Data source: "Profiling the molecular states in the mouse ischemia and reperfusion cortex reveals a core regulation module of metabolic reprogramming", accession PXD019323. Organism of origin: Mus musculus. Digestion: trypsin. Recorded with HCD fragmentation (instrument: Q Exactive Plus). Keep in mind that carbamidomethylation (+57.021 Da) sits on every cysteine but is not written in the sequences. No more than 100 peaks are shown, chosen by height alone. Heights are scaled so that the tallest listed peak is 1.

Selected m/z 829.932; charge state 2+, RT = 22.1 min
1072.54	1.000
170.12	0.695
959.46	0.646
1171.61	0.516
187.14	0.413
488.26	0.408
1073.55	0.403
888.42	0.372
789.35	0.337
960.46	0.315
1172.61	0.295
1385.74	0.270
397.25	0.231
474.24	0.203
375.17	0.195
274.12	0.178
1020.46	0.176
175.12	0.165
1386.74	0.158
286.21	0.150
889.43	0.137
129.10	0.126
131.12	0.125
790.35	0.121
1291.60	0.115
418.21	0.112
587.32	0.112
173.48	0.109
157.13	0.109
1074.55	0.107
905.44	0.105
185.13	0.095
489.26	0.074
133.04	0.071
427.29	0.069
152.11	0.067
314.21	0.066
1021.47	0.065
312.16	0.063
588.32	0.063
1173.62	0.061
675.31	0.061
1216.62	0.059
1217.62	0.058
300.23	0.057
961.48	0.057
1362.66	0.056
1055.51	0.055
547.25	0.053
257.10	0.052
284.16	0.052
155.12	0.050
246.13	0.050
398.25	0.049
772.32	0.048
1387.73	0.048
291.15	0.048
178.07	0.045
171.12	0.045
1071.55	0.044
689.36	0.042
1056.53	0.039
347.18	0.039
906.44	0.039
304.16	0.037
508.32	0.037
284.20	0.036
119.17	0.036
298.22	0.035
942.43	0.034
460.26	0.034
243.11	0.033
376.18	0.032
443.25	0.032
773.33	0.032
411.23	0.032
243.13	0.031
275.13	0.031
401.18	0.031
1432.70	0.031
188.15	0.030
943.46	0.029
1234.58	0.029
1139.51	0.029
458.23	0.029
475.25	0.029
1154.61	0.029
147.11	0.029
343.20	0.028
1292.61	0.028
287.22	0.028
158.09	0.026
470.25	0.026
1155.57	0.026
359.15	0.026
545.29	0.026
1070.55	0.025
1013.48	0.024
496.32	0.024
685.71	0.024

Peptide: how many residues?
13 residues.

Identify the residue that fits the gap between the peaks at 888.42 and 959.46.
With a residue mass of 71.04, alanine (A) matches the gap of 71.04.

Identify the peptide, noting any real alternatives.
ICK[hydroxyisobutyryl]VLAVNQENER - 0.90

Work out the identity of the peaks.
175.12 -> y1, 304.16 -> y2, 418.21 -> y3, 547.25 -> y4, 675.31 -> y5, 789.35 -> y6, 888.42 -> y7, 959.46 -> y8, 1072.54 -> y9, 1171.61 -> y10, 1385.74 -> y11, 274.12 -> b2, 488.26 -> b3, 587.32 -> b4, 158.09 -> y1-NH3, 401.18 -> y3-NH3, 772.32 -> y6-NH3, 942.43 -> y8-NH3, 1055.51 -> y9-NH3, 470.25 -> b3-H2O, 246.13 -> a2, 460.26 -> a3, 157.13 -> internal LA-CO, 185.13 -> internal LA, 243.11 -> internal NQ, 284.20 -> internal VLA, 286.21 -> internal K[hydroxyisobutyryl]V-CO, 314.21 -> internal K[hydroxyisobutyryl]V, 347.18 -> internal CK[hydroxyisobutyryl]-CO, 375.17 -> internal CK[hydroxyisobutyryl], 427.29 -> internal K[hydroxyisobutyryl]VL, 474.24 -> internal CK[hydroxyisobutyryl]V, 133.04 -> imm. C(cam), 275.13 -> b2 iso1, 287.22 -> internal K[hydroxyisobutyryl]V-CO iso1, 376.18 -> internal CK[hydroxyisobutyryl] iso1, 475.25 -> internal CK[hydroxyisobutyryl]V iso1, 489.26 -> b3 iso1, 588.32 -> b4 iso1, 773.33 -> y6-NH3 iso1, 790.35 -> y6 iso1, 889.43 -> y7 iso1, 960.46 -> y8 iso1, 1073.55 -> y9 iso1, 1074.55 -> y9 iso2, 1172.61 -> y10 iso1, 1173.62 -> y10 iso2, 1386.74 -> y11 iso1, 1387.73 -> y11 iso2

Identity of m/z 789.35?
m/z: 789.35 | Ion: y6 | Description: the last 6 residues (NQENER), charge 1+

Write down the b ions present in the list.
b2, b3 and b4.

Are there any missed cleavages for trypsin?
Count: 0.